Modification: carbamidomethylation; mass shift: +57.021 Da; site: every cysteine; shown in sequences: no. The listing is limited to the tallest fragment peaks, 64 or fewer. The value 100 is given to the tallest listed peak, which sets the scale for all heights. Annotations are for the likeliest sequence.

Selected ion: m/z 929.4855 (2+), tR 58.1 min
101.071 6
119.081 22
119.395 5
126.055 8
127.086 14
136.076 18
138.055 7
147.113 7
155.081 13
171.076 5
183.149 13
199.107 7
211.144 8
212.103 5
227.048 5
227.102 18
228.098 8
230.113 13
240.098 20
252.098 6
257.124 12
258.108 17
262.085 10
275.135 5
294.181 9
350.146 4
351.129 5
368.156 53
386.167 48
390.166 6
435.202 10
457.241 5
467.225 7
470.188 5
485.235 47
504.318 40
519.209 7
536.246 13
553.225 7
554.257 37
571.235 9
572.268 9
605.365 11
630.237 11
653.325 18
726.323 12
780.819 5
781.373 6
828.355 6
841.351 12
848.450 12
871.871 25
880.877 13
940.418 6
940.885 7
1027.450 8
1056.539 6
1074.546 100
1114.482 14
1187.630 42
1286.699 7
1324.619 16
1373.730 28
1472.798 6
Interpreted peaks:
1074.546  y10
368.156  b3-18
386.167  b3
485.235  b4
1187.630  y11
504.318  y4
554.257  b5-18
1373.730  y13
240.098  b2-18
653.325  b6-18
227.102  internal-PE
258.108  b2
183.149  internal-LP-28
230.113  a2
848.450  y8
605.365  y5
294.181  y2
572.268  b5
571.235  internal-PEGGET
211.144  internal-LP
199.107  internal-TP
1286.699  y12
467.225  b4-18
147.113  y1
1472.798  y14
1056.539  y10-18
101.071  imm(Q)
457.241  a4
470.188  internal-PEGGE
Assignment: (fo)-QTQVSVLPEGGETPLFK [probable]
Mods: formylation on the N-terminus
Chemical formula: C83H132N20O28
Monoisotopic mass: 1856.9520 Da
Explained intensity: 65%
Bonds covered: 11 of 16
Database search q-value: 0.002
Residues the ladder does not order: Q1-T2, P8-E9, G10-E12, P14-L15

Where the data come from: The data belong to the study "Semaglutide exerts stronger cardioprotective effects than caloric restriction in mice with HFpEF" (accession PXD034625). In terms of species, the sample is from Mus musculus. The proteins had been digested by trypsin. For these spectra the fragmentation method was HCD.